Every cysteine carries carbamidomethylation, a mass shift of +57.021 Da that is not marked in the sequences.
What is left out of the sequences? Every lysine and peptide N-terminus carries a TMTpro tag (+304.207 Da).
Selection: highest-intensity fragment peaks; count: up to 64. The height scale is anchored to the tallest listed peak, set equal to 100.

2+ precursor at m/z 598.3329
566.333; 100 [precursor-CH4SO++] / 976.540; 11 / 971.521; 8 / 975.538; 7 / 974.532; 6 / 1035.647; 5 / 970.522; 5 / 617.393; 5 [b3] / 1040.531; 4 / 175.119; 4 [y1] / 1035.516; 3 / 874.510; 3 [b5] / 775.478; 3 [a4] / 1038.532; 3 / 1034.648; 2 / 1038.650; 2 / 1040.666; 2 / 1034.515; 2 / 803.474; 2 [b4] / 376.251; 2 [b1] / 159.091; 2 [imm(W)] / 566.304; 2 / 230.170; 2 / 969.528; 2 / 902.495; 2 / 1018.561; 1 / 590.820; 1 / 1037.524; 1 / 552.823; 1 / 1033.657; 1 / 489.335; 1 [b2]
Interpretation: ALQWAM[+15.9949]R
Posterior probability: 0.90
Modified residues: oxidation on M6
Formula: C47[13C]7H87N13[15N]2O13S
Matched intensity: 62%
Backbone bonds with an ion: 6 of 6
From protein: Cxx1c protein (Rtl8c, Q9D6I0)
Species: Mus musculus
Precursor neutral mass: 1194.651 Da
Stretches of unproven order: none

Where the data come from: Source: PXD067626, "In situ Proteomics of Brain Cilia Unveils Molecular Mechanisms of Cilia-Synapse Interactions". Sample source (organism): Mus musculus. Experimental condition: extract: streptavidin-enriched biotinylated proteins; fraction: fraction 10. The peptides come from proteins digested with trypsin. The data were collected using HCD fragmentation.